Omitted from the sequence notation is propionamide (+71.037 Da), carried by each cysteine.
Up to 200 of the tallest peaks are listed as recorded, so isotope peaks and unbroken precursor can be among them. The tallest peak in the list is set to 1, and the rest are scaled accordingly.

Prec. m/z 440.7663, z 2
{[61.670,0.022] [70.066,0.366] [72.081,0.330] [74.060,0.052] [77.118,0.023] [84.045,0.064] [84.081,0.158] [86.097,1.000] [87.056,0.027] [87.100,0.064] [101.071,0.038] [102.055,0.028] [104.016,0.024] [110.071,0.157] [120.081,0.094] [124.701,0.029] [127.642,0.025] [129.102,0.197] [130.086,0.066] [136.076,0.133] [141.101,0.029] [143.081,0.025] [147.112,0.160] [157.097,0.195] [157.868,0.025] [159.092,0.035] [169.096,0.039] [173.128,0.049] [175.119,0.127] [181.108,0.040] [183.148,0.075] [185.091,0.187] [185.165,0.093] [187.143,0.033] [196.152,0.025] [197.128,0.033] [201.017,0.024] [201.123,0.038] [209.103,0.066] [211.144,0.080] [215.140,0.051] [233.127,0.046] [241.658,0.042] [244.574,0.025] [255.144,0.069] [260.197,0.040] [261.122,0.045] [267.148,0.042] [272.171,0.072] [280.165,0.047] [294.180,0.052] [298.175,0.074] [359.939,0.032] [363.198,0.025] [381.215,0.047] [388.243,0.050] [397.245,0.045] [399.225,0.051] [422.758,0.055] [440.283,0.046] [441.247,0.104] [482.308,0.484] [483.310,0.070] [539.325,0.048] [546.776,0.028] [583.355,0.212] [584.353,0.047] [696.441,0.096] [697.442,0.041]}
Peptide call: SPLTPLPR - near certain, 99%
Elemental formula: C40H69N11O11
Mass error: +0.3 ppm
Explained intensity: 58%
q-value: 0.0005
Protein: V-type proton ATPase subunit a (ATP6V0A4, E1BGJ7)
Location: 84-91
Neutral mass: 879.518 Da
Residues the ladder does not order: P5-L6
Annotation: y1 at 175.119, y2 at 272.171, y4 at 482.308, y4^2 at 241.658, y5 at 583.355, y6 at 696.441, y7^2 at 397.245, b2 at 185.091, b3 at 298.175, b4 at 399.225, y2-17 at 255.144, y7-18^2 at 388.243, b3-18 at 280.165, b4-18 at 381.215, a2 at 157.097, int PL-28 at 183.148, int LT-28 at 187.143, int LT-18 at 197.128, int PL at 211.144, int LT at 215.140, P immonium at 70.066, T immonium at 74.060, L/I immonium at 86.097, L/I immonium 13C at 87.100, y4 13C at 483.310, y5 13C at 584.353, y6 13C at 697.442

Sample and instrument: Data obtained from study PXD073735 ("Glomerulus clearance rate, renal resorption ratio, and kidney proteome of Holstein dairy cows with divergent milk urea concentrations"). Biological source: Bos taurus. Sample conditions: strain: German Holstein; material: kidney cortex and medulla; medium: total mixed ration, 15% crude protein. Peptides were generated by digestion with trypsin. What were the spectra measured on? Q Exactive HF.